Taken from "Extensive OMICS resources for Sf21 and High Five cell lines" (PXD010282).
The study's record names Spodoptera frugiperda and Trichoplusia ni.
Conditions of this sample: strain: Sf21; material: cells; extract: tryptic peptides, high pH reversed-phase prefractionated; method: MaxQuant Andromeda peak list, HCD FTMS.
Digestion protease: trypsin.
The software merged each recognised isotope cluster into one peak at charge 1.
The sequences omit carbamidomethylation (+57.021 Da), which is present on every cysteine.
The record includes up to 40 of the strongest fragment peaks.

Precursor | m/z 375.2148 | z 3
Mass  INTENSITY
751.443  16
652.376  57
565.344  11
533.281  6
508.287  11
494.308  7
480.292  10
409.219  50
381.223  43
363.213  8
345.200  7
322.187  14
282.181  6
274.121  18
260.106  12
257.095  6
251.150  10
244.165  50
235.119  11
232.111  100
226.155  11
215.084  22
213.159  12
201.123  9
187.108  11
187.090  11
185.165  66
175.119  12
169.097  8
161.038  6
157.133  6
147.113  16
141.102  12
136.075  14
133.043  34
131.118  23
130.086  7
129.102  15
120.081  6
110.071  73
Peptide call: VLCVSALHPK
Match confidence: 99%
Precursor mass error: +0.6 ppm | Explained intensity: 80% | Cleavages seen: 8 of 9 | Stretches of unproven order: V1-L2
Fragment ions: 110.07 is immonium H | 129.10 is y1-H2O | 130.09 is y1-NH3 | 133.04 is immonium C(cam) | 147.11 is y1 | 169.10 is internal VS-H2O | 185.17 is a2 | 187.11 is internal VS | 213.16 is b2 | 226.16 is y2-H2O | 232.11 is internal CV-CO | 235.12 is internal HP | 244.17 is y2 | 251.15 is internal LH | 260.11 is internal CV | 274.12 is internal LC | 322.19 is internal ALH | 363.21 is y3-H2O | 381.22 is y3 | 409.22 is internal SALH | 494.31 is y4 | 565.34 is y5 | 652.38 is y6 | 751.44 is y7